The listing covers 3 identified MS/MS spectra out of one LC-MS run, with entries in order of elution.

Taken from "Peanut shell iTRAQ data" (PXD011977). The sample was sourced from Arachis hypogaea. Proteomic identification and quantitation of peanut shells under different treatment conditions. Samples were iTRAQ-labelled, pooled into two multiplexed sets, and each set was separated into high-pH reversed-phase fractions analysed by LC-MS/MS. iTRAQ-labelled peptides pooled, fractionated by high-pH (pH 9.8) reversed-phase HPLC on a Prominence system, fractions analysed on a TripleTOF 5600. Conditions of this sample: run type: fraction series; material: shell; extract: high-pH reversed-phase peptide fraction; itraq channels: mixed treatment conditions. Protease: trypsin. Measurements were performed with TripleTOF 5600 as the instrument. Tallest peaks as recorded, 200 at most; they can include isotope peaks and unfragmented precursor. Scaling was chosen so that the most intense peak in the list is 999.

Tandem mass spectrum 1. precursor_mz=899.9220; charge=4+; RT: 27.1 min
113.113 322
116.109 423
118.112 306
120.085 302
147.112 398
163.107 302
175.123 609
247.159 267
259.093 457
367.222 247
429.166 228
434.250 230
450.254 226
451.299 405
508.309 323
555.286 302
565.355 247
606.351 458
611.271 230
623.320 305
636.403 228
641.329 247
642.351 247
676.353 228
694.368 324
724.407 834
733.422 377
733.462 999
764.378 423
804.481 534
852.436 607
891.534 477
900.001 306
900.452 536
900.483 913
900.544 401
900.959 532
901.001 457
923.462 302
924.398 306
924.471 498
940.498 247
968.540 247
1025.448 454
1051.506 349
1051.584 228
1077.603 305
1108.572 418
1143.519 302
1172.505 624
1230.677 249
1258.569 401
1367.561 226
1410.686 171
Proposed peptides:
1) (+304.21)-SSGSASAAQGSSQTGDAGLAFFSGSNASAPAGGK(+304.21) [fairly confident]
Share of listed intensity explained: 31% | Protein: Uncharacterized protein (Ahy_B05g078863, A0A444Z8A9) | Species: Arachis hypogaea | Stretches of unproven order: S1-S4, S6-A7, Q9-G10, S11-Q13, T14-A27, G32-K34
Peaks accounted for:
| m/z | ion |
|---|---|
| 565.355 | y3 |
| 636.403 | y4 |
| 733.462 | y5 |
| 367.222 | y5 2+ |
| 804.481 | y6 |
| 891.534 | y7 |
| 623.320 | b4 |
| 694.368 | b5 |
| 852.436 | b7 |
| 923.462 | b8 |
| 1108.572 | b10 |
| 1410.686 | b13 |
| 676.353 | b5-H2O |
| 508.309 | a3 |
| 113.113 | reporter ion |
| 116.109 | reporter ion |
| 118.112 | reporter ion |

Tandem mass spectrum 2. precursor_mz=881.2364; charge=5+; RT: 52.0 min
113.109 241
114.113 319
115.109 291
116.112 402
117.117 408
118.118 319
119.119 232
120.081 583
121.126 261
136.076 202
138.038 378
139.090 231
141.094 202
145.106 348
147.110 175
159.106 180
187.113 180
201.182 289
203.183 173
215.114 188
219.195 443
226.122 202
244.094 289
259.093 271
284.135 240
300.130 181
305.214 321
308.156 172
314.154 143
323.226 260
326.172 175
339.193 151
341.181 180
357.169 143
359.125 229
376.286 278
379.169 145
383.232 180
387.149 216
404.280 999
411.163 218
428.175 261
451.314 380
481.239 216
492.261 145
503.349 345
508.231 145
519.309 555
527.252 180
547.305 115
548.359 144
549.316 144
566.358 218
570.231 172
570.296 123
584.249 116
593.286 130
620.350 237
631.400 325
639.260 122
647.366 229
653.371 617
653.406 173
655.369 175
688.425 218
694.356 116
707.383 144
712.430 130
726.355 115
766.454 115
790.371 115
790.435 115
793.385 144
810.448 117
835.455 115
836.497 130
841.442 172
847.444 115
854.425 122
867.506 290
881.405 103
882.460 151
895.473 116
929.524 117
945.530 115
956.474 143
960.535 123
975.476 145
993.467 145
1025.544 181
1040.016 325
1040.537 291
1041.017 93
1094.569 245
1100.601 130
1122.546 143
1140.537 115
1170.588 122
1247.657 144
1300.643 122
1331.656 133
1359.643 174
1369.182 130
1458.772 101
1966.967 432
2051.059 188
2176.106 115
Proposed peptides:
1) (+304.21)-VVQGFSGDVSVERDEGLPIDDESLLGTLSSETISDK(+304.21) [fairly confident]
Share of listed intensity explained: 31% | Stretches of unproven order: F5-D8, V9-E15, G16-L17, I19-L28, S29-E31, S34-D35
Peaks accounted for:
| m/z | ion |
|---|---|
| 451.314 | y1 |
| 653.371 | y3 |
| 766.454 | y4 |
| 867.506 | y5 |
| 1170.588 | y8 |
| 1247.657 | y21 2+ |
| 1300.643 | y34 3+ |
| 404.280 | b1 |
| 503.349 | b2 |
| 631.400 | b3 |
| 688.425 | b4 |
| 1094.569 | b8 |
| 1040.016 | b17 2+ |
| 2176.106 | b18 |
| 549.316 | y2-NH3 |
| 1359.643 | b23-NH3 2+ |
| 376.286 | a1 |
| 113.109 | reporter ion |
| 114.113 | reporter ion |
| 115.109 | reporter ion |
| 116.112 | reporter ion |
| 117.117 | reporter ion |
| 118.118 | reporter ion |
| 119.119 | reporter ion |

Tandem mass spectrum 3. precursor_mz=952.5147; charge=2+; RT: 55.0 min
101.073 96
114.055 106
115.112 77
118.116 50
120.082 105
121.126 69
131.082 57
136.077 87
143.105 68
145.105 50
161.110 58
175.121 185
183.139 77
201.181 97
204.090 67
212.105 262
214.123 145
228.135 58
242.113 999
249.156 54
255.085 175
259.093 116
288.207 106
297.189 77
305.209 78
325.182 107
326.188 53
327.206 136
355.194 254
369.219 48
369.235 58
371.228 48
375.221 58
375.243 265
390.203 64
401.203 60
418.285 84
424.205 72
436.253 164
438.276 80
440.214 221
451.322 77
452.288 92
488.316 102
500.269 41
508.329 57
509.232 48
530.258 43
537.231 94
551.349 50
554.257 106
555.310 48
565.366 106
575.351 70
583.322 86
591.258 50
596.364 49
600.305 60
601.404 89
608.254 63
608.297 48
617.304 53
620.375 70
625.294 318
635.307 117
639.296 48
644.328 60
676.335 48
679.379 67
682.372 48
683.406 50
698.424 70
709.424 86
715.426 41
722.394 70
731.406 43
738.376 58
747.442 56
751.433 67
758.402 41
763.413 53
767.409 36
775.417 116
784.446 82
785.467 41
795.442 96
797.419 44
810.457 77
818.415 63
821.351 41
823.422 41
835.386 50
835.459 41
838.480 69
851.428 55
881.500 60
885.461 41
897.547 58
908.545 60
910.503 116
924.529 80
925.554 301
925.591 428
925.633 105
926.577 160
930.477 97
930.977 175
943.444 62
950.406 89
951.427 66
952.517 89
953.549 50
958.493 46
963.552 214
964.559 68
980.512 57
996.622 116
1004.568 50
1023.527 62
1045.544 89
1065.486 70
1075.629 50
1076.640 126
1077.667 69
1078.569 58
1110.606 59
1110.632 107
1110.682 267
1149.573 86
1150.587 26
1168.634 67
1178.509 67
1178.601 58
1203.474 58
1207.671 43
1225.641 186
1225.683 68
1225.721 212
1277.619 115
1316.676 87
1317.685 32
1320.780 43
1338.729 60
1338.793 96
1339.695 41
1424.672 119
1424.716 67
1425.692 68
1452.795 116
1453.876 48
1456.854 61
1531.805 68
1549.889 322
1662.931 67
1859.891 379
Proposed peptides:
1) (+42.01)-AQIPNLDNAPINLISIR [confident]
Share of listed intensity explained: 31% | Stretches of unproven order: A1-Q2, P10-N12
Peaks accounted for:
| m/z | ion |
|---|---|
| 175.121 | y1 |
| 288.207 | y2 |
| 375.243 | y3 |
| 488.316 | y4 |
| 601.404 | y5 |
| 925.591 | y8 |
| 996.622 | y9 |
| 1110.682 | y10 |
| 1225.683 | y11 |
| 1338.793 | y12 |
| 1452.795 | y13 |
| 1549.889 | y14 |
| 1662.931 | y15 |
| 242.113 | b2 |
| 355.194 | b3 |
| 679.379 | b6 |
| 698.424 | y6-NH3 |
| 908.545 | y8-NH3 |
| 1207.671 | y11-H2O |
| 1320.780 | y12-H2O |
| 327.206 | a3 |
| 440.214 | PNLD internal |
| 554.257 | PNLDN internal |
| 625.294 | PNLDNA internal |
| 115.112 | reporter ion |
| 118.116 | reporter ion |